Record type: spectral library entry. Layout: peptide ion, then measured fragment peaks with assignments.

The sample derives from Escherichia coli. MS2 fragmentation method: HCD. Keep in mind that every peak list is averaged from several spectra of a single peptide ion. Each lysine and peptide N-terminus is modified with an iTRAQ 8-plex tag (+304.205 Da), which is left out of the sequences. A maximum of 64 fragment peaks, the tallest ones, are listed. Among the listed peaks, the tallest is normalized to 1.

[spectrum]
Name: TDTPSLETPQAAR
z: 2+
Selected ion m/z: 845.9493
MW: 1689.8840
* x 110.072 intensity 0.04
* x 139.087 intensity 0.07
* x 141.094 intensity 0.05
* x 141.103 intensity 0.08
* x 143.101 intensity 0.09
* x 145.101 intensity 0.11
* x 145.111 intensity 0.04
* x 147.110 intensity 0.09
* x 149.117 intensity 0.06
* x 158.093 intensity 0.03 id y1-NH3
* x 159.105 intensity 0.03
* x 163.099 intensity 0.08
* x 163.112 intensity 0.06
* x 165.119 intensity 0.07
* x 166.103 intensity 0.09
* x 175.120 intensity 0.24 id y1
* x 177.123 intensity 0.04
* x 192.111 intensity 0.06
* x 201.184 intensity 0.26
* x 203.185 intensity 0.07
* x 205.192 intensity 0.09
* x 219.195 intensity 0.19
* x 221.195 intensity 0.05
* x 223.202 intensity 0.04
* x 226.120 intensity 0.08
* x 297.158 intensity 0.05 id int PQA
* x 305.211 intensity 0.08 id whole tag
* x 323.222 intensity 0.05
* x 362.232 intensity 0.04
* x 374.235 intensity 0.04
* x 388.248 intensity 0.09
* x 392.245 intensity 0.04
* x 406.261 intensity 0.07 id b1
* x 418.299 intensity 0.05
* x 451.318 intensity 0.05
* x 465.244 intensity 0.04
* x 503.278 intensity 0.05 id b2-H2O
* x 521.288 intensity 0.34 id b2
* x 525.281 intensity 0.06 id y5-NH3
* x 542.309 intensity 0.09 id y5
* x 560.379 intensity 0.04
* x 602.304 intensity 0.04
* x 622.336 intensity 0.08 id b3
* x 643.357 intensity 0.13 id y6
* x 673.455 intensity 0.03
* x 711.443 intensity 0.04
* x 772.399 intensity 0.04 id y7
* x 818.435 intensity 0.05
* x 829.541 intensity 0.03
* x 830.548 intensity 0.05
* x 836.951 intensity 0.06 id prec-H2O(2+)
* x 847.570 intensity 1.00
* x 972.507 intensity 0.03 id y9
* x 1048.543 intensity 0.04 id b7
* x 1069.571 intensity 0.22 id y10
* x 1126.594 intensity 0.08
* x 1149.595 intensity 0.03 id b8
* x 1170.619 intensity 0.22 id y11
* x 1285.649 intensity 0.09 id y12
* x 1342.681 intensity 0.04
* x 1343.662 intensity 0.03
* x 1386.702 intensity 0.25
* x 1472.711 intensity 0.04
* x 1548.827 intensity 0.05
Confidence in the match: 0.99

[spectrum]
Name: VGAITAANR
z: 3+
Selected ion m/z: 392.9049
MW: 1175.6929
* x 101.024 intensity 0.06
* x 101.072 intensity 0.05
* x 104.054 intensity 0.06
* x 110.072 intensity 0.43
* x 139.087 intensity 0.04
* x 140.110 intensity 0.03
* x 141.093 intensity 0.07
* x 141.103 intensity 0.22
* x 143.101 intensity 0.14
* x 145.100 intensity 0.21
* x 145.111 intensity 0.08
* x 147.109 intensity 0.07
* x 149.025 intensity 0.04
* x 150.152 intensity 0.03
* x 153.110 intensity 0.45
* x 157.098 intensity 0.07
* x 158.082 intensity 0.29
* x 158.093 intensity 0.14 id y1-NH3
* x 159.105 intensity 0.07
* x 160.089 intensity 0.30
* x 161.111 intensity 0.09
* x 162.096 intensity 0.20
* x 163.099 intensity 0.59
* x 163.112 intensity 0.22
* x 165.119 intensity 0.22
* x 166.103 intensity 1.00
* x 169.098 intensity 0.06
* x 170.119 intensity 0.14
* x 172.125 intensity 0.15
* x 174.132 intensity 0.61
* x 175.122 intensity 0.34 id y1
* x 176.115 intensity 0.04
* x 187.089 intensity 0.03
* x 201.184 intensity 0.35
* x 203.186 intensity 0.04
* x 205.192 intensity 0.06
* x 219.194 intensity 0.26
* x 221.196 intensity 0.05
* x 223.202 intensity 0.04
* x 237.090 intensity 0.05
* x 255.113 intensity 0.05
* x 257.226 intensity 0.04
* x 268.183 intensity 0.05
* x 272.135 intensity 0.07 id y2-NH3
* x 305.212 intensity 0.20 id whole tag
* x 321.208 intensity 0.04
* x 322.236 intensity 0.04
* x 323.223 intensity 0.15
* x 360.200 intensity 0.15 id y3
* x 400.639 intensity 0.04
* x 404.277 intensity 0.08 id b1
* x 418.295 intensity 0.14
* x 419.256 intensity 0.07
* x 431.241 intensity 0.07 id y4
* x 451.318 intensity 0.17
* x 461.302 intensity 0.27 id b2
* x 504.344 intensity 0.13 id a3
* x 531.374 intensity 0.04
* x 532.276 intensity 0.27 id y5
* x 618.848 intensity 0.04
* x 635.604 intensity 0.04
* x 731.455 intensity 0.04
Confidence in the match: 0.99

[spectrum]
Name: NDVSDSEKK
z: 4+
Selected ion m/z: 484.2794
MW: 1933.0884
* x 102.055 intensity 0.06 id imm E
* x 110.072 intensity 0.22
* x 129.103 intensity 0.04
* x 139.087 intensity 0.08
* x 141.093 intensity 0.05
* x 141.103 intensity 0.10
* x 143.100 intensity 0.14
* x 143.111 intensity 0.03
* x 145.101 intensity 0.17
* x 145.110 intensity 0.07
* x 147.109 intensity 0.14
* x 149.117 intensity 0.08
* x 153.109 intensity 0.45
* x 157.061 intensity 0.04
* x 157.098 intensity 0.05
* x 159.104 intensity 0.06
* x 160.088 intensity 0.07
* x 161.111 intensity 0.05
* x 162.095 intensity 0.04
* x 163.099 intensity 0.14
* x 163.112 intensity 0.11
* x 165.118 intensity 0.08
* x 166.102 intensity 0.26
* x 175.073 intensity 0.03
* x 187.108 intensity 0.06
* x 201.184 intensity 0.63
* x 203.067 intensity 0.06
* x 203.184 intensity 0.14
* x 205.191 intensity 0.17
* x 215.121 intensity 0.03
* x 219.194 intensity 0.48
* x 221.195 intensity 0.11
* x 223.202 intensity 0.14
* x 230.078 intensity 0.04
* x 267.645 intensity 0.04
* x 285.663 intensity 0.04
* x 305.210 intensity 0.15 id whole tag
* x 323.221 intensity 0.35
* x 364.248 intensity 0.04
* x 376.248 intensity 0.10
* x 377.142 intensity 0.05
* x 381.295 intensity 0.03
* x 388.286 intensity 0.03
* x 419.254 intensity 0.25 id b1
* x 433.688 intensity 0.03
* x 442.312 intensity 0.12 id y2(2+)
* x 451.317 intensity 0.27 id y1
* x 462.296 intensity 0.04
* x 504.308 intensity 0.06
* x 506.831 intensity 0.03 id y3(2+)
* x 517.256 intensity 0.05 id b2-NH3
* x 533.280 intensity 0.06
* x 534.282 intensity 1.00 id b2
* x 550.350 intensity 0.12 id y4(2+)
* x 575.338 intensity 0.05
* x 579.418 intensity 0.04
* x 607.863 intensity 0.07 id y5(2+)
* x 633.352 intensity 0.06 id b3
* x 644.367 intensity 0.05
* x 651.380 intensity 0.21 id y6(2+)
* x 678.449 intensity 0.04
* x 795.494 intensity 0.03
* x 997.552 intensity 0.10
* x 1083.568 intensity 0.03
Confidence in the match: 0.99